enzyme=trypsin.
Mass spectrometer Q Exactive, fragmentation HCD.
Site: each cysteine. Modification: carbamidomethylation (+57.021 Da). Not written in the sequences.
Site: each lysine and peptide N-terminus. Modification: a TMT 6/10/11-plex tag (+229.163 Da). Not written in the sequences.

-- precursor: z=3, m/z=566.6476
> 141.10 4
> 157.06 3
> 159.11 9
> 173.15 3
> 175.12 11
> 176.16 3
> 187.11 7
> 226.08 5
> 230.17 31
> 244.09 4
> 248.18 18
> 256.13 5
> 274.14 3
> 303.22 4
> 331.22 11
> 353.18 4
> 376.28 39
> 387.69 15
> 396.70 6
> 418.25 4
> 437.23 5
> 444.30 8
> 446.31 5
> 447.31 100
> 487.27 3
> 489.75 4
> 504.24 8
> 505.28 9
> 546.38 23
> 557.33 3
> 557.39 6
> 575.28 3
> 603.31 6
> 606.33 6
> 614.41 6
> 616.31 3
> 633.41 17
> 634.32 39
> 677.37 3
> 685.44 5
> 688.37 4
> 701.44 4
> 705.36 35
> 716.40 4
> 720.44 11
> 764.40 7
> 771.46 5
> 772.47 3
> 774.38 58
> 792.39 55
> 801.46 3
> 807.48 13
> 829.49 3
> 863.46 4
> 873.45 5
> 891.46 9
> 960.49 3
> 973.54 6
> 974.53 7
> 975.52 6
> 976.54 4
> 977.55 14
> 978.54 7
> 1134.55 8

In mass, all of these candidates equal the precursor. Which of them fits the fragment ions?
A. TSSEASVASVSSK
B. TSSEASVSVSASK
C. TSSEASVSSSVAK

C, peptide TSSEASVSSSVAK. A count of matched b and y ions gives 9 for A, 10 for B and 13 for C.

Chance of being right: 99%
Identified fragments:
mz,ion
376.28,y1 +K
447.31,y2 +A
546.38,y3 +V
633.41,y4 +S
720.44,y5 +S
807.48,y6 +S
331.22,b1 +T
418.25,b2 +S
505.28,b3 +S
634.32,b4 +E
705.36,b5 +A
792.39,b6 +S
891.46,b7 +V
487.27,b3-H2O
616.31,b4-H2O
774.38,b6-H2O
873.45,b7-H2O
960.49,b8-H2O
1134.55,b10-H2O
303.22,a1
606.33,a4
677.37,a5
764.40,a6
863.46,a7
159.11,internal SV-CO
187.11,internal SV
256.13,internal SVS-H2O
274.14,internal SVS
230.17,cleaved tag